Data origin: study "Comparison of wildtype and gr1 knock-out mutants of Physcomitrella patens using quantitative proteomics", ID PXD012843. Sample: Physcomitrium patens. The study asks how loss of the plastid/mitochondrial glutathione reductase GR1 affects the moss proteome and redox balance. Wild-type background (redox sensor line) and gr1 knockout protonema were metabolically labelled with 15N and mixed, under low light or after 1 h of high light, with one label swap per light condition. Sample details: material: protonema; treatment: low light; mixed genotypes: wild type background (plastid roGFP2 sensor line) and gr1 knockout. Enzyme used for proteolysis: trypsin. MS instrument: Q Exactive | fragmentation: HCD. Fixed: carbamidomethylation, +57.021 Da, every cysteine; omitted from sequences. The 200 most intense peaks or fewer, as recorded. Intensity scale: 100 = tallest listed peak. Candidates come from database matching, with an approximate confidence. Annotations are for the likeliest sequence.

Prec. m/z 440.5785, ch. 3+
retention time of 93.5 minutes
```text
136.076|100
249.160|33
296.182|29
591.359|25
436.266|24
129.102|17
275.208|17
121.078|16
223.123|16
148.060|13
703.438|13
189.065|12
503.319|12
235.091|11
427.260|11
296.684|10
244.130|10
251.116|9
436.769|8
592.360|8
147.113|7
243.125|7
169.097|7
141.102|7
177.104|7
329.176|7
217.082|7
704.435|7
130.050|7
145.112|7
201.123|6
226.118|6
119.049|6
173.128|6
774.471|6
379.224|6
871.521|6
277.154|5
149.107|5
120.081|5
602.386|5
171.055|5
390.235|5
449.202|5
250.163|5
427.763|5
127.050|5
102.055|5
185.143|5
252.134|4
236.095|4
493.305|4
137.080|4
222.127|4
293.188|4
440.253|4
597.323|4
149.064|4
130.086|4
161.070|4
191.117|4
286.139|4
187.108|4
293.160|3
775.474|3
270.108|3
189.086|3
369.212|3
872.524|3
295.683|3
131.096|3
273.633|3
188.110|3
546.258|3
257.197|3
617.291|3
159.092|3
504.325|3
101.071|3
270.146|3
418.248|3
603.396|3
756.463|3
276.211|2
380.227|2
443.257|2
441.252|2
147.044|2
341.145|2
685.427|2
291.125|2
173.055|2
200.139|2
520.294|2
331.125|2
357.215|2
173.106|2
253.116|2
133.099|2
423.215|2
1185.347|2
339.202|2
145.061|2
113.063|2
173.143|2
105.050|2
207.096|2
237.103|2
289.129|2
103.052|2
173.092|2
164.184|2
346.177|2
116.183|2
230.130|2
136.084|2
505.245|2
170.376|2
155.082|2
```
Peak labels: 129.102 (y1-H2O) | 130.086 (y1-NH3) | 136.076 (immonium Y) | 137.080 (immonium Y isotope) | 141.102 (int(PA-CO)) | 145.061 (int(GD-CO)) | 147.113 (y1) | 155.082 (int(AT-H2O)) | 169.097 (int(PA)) | 173.055 (int(GD)) | 173.092 (int(AT)) | 173.128 (int(TV-CO)) | 187.108 (y3-NH3²⁺) | 201.123 (int(TV)) | 244.130 (int(DK)) | 249.160 (a2) | 250.163 (a2 isotope) | 252.134 (int(PAT-H2O)) | 257.197 (y2-H2O) | 270.108 (int(GDP)) | 270.146 (int(PAT)) | 275.208 (y2) | 276.211 (y2 isotope) | 277.154 (b2) | 286.139 (int(LGD)) | 341.145 (int(GDPA)) | 357.215 (int(IDK)) | 369.212 (int(PATV)) | 379.224 (y7-NH3²⁺) | 390.235 (y3) | 427.260 (y8-H2O²⁺) | 427.763 (y8-H2O²⁺ isotope) | 436.266 (y8²⁺) | 436.769 (y8²⁺ isotope) | 449.202 (b4) | 503.319 (y4) | 504.325 (y4 isotope) | 546.258 (b5) | 597.323 (int(PATVID)) | 602.386 (y5) | 617.291 (b6) | 685.427 (y6-H2O) | 703.438 (y6) | 704.435 (y6 isotope) | 756.463 (y7-H2O) | 774.471 (y7) | 775.474 (y7 isotope) | 871.521 (y8) | 872.524 (y8 isotope)
Peptide call: YLGDPATVIDKK
How sure: confident, 99%
PTMs: none
Molecular formula: C60H98N14O19
Monoisotopic mass: 1318.7133 Da
Precursor mass error: +0.3 ppm
Bonds covered: 9 of 11
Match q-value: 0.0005
Protein's organism: Physcomitrium patens
Measured neutral mass: 1318.714 Da
Order not fixed by the main ion series: Y1-L2, G3-D4